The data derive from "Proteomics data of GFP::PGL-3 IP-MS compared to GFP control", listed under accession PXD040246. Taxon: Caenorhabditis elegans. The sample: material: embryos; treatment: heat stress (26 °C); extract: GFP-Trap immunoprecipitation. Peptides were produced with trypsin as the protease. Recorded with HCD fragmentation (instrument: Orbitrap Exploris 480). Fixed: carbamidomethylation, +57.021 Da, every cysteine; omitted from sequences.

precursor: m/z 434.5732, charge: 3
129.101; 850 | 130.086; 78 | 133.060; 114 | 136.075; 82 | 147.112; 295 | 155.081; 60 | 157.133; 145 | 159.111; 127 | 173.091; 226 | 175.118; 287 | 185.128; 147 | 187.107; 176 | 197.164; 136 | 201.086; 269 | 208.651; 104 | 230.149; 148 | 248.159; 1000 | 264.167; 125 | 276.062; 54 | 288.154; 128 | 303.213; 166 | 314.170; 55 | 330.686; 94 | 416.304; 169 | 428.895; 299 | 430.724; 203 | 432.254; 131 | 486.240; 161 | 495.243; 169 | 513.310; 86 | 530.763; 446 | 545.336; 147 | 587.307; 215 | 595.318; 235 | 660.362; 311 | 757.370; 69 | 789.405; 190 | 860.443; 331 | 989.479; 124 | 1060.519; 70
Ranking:
  KLAEAEDEIKR (99%)
PTMs: none | Chemical formula: C55H96N16O20 | Calculated mass: 1300.6987 Da | Precursor mass error: -0.7 ppm | Explained intensity: 53% | Species: Caenorhabditis elegans | Observed mass: 1300.698 Da | Order taken from the database: none
Explained peaks: 530.76 [y(9)^2] | 860.44 [y(7)] | 660.36 [y(5)] | 428.90 [prec-17^3] | 175.12 [y(1)] | 201.09 [int. AE] | 173.09 [int. AE-28] | 587.31 [y(10)^2] | 430.72 [y(7)^2] | 789.41 [y(6)] | 495.24 [y(8)^2] | 303.21 [y(2)] | 486.24 [y(8)-18^2] | 545.34 [y(4)] | 185.13 [int. LA] | 157.13 [int. LA-28] | 264.17 [y(4)-18^2] | 989.48 [y(8)] | 208.65 [y(3)^2] | 330.69 [y(5)^2] | 1060.52 [y(9)] | 757.37 [b(7)] | 314.17 [int. LAE]